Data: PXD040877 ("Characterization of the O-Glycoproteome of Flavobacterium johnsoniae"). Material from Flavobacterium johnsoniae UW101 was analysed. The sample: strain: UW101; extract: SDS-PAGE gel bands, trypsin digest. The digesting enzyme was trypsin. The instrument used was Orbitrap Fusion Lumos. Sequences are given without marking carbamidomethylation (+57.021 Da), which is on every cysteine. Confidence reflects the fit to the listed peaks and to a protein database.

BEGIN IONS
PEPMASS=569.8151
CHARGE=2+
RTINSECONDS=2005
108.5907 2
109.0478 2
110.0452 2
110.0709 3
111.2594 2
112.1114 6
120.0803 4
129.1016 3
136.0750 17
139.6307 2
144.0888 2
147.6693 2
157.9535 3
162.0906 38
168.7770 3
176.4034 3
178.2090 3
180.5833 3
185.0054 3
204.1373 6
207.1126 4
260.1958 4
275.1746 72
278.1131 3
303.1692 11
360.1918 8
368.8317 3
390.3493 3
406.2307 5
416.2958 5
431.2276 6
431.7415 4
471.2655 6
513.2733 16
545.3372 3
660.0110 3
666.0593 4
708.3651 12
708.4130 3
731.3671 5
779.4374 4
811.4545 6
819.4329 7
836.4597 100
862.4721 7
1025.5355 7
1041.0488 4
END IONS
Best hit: unassigned